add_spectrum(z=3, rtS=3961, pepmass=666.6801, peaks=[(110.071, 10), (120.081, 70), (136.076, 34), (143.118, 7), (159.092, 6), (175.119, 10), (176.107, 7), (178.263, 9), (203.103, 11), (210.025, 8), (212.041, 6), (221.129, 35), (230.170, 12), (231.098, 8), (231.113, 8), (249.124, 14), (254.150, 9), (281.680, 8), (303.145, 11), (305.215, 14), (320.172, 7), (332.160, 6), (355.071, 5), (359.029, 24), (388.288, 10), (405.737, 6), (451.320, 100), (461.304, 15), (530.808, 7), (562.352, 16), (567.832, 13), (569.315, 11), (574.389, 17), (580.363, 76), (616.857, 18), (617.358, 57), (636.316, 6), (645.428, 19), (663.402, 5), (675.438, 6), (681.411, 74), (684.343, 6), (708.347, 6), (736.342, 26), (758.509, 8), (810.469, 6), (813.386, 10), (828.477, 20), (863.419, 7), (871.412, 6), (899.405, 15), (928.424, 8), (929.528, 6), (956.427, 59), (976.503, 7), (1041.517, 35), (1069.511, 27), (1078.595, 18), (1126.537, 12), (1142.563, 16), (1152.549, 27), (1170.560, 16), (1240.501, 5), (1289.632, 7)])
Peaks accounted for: 451.320 -> y1 +K(tmtpro), 580.363 -> y2 +E, 681.411 -> y3 +T, 828.477 -> y4 +F, 929.528 -> y5 +T, 320.172 -> b2 +YR, 736.342 -> b5 +WTE, 899.405 -> b6 +Y, 956.427 -> b7 +G, 1069.511 -> b8 +L, 1170.560 -> b9 +T, 562.352 -> y2-H2O, 281.680 -> y2-H2O++, 663.402 -> y3-H2O, 810.469 -> y4-H2O, 405.737 -> y4-H2O++, 303.145 -> b2-NH3, 1152.549 -> b9-H2O, 708.347 -> a5, 871.412 -> a6, 1041.517 -> a8, 1142.563 -> a9, 203.103 -> int TE-CO, 221.129 -> int TF-CO, 231.098 -> int TE, 231.113 -> int TF-H2O, 249.124 -> int TF, 120.081 -> immonium F, 136.076 -> immonium Y, 159.092 -> immonium W, 305.215 -> whole tag
Match: YRWTEYGLTFTEK(tmtpro), 0.99
Modified residues: a TMTpro tag on K13
Molecular formula: C88[13C]7H137N19[15N]2O26
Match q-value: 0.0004
From protein: Non-selective voltage-gated ion channel VDAC1 (Vdac1, Q60932)

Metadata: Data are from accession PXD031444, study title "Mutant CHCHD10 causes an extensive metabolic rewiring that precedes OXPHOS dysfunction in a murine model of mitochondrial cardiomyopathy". Sample organism: Mus musculus. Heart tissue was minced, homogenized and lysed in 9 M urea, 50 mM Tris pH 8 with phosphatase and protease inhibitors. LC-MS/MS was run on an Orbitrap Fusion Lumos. Sample details: material: heart. Cleavage enzyme: trypsin. The instrument in this experiment was Orbitrap Fusion Lumos; ions were fragmented by HCD.